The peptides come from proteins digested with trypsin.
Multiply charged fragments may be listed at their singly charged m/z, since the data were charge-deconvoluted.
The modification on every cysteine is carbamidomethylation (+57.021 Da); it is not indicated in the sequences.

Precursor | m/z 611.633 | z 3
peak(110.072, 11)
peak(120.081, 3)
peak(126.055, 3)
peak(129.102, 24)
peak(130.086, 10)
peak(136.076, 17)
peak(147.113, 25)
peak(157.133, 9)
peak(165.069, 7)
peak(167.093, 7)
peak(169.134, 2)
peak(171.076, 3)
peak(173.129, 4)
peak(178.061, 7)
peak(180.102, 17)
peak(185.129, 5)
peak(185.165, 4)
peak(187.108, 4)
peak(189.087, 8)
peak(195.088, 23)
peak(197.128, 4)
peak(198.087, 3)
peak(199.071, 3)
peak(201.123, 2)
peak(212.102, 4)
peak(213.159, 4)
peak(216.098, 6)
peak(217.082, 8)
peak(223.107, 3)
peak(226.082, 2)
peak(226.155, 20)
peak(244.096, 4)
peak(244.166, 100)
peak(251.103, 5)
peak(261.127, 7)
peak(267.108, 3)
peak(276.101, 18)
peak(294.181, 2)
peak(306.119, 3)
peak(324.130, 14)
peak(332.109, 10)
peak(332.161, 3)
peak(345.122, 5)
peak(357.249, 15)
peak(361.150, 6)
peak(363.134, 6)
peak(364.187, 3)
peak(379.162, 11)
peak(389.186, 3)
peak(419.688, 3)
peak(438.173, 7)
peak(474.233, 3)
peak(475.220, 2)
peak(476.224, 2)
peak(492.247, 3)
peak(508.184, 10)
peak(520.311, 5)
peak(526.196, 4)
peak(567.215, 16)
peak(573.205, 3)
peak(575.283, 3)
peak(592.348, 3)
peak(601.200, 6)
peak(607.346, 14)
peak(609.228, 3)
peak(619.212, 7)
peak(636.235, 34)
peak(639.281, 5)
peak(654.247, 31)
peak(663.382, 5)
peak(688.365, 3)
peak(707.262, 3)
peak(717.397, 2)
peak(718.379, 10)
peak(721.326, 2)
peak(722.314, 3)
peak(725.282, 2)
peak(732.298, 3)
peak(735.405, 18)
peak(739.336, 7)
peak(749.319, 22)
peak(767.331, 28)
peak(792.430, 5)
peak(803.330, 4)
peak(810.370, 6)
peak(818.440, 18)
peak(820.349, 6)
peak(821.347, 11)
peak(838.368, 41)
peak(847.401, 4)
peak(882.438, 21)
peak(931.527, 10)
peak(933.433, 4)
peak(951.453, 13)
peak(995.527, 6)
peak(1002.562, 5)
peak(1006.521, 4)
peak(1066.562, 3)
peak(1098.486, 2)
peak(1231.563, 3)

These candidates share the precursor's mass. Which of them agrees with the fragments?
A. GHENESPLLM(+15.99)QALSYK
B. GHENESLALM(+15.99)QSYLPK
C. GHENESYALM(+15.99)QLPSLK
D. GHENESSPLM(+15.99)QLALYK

B

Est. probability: 0.99
Matched peaks: H immonium (110.072); y1-H2O (129.102); y1-NH3 (130.086); Y immonium (136.076); y1 (147.113); LA-CO internal (157.133); a2 (167.093); SL-CO internal (173.129); LA internal (185.129); ES-CO internal (189.087); b2 (195.088); QS-H2O internal (198.087); ES-H2O internal (199.071); SL internal (201.123); QS internal (216.098); ES internal (217.082); SY-CO internal (223.107); y2-H2O (226.155); y2 (244.166); SY internal (251.103); LM(+15.99) internal (261.127); HE internal (267.108); M(+15.99)Q internal (276.101); b3-H2O (306.119); b3 (324.130); ALM(+15.99) internal (332.161); M(+15.99)QS-H2O internal (345.122); y3 (357.249); QSY-H2O internal (361.150); M(+15.99)QS internal (363.134); SYL internal (364.187); QSY internal (379.162); LM(+15.99)Q internal (389.186); b8++ (419.688); b4 (438.173); QSYL internal (492.247); y4 (520.311); M(+15.99)QSY internal (526.196); b5 (567.215); y5 (607.346); b6-H2O (636.235); b6 (654.247); y6-H2O (717.397); y6-NH3 (718.379); y6 (735.405); a7 (739.336); b7-H2O (749.319); b7 (767.331); a8 (810.370); y7-CH4SO (818.440); b8-NH3 (821.347); b8 (838.368); y7 (882.438); y8-CH4SO (931.527); b9 (951.453); y8 (995.527); y9-CH4SO (1002.562); y9 (1066.562); b10 (1098.486)